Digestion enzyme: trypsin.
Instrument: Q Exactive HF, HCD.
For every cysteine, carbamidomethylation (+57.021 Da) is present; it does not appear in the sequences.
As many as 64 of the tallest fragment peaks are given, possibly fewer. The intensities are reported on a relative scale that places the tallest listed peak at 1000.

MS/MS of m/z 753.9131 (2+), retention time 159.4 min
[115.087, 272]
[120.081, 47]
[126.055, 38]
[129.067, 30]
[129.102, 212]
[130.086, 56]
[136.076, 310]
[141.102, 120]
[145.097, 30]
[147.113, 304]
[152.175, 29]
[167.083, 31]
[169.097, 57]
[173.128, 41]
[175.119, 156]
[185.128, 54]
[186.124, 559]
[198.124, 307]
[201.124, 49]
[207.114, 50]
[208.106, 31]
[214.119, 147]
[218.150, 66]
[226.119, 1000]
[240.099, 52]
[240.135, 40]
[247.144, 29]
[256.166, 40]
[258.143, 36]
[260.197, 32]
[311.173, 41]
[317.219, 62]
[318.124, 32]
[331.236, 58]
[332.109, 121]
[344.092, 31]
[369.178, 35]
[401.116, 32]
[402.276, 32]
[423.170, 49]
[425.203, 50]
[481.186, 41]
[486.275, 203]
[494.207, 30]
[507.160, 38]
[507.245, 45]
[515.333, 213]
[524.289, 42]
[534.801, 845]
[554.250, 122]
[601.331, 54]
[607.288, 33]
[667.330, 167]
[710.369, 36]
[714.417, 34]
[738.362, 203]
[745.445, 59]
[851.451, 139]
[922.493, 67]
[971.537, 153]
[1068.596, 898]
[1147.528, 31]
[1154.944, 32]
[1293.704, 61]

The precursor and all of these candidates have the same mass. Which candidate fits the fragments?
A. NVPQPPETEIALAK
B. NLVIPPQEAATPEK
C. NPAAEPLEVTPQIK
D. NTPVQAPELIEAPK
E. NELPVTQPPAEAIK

A, i.e. NVPQPPETEIALAK. Compare the matched b and y ions: 12 for A, 1 for B, 2 for C, 1 for D and 3 for E.

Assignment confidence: firm
Interpreted peaks:
226.119,int(PQ)
1068.596,y10
534.801,y10++
186.124,a2
198.124,int(PQ-CO)
147.113,y1
129.102,y1-H2O
486.275,y9++
667.330,int(PPETEI)
971.537,y9
214.119,b2
554.250,int(PPETE)
218.150,y2
1293.704,y12
745.445,y7
331.236,y3
130.086,y1-NH3
185.128,int(IA)
425.203,int(PPET)
201.124,y2-NH3
311.173,b3
256.166,int(ALA)
402.276,y4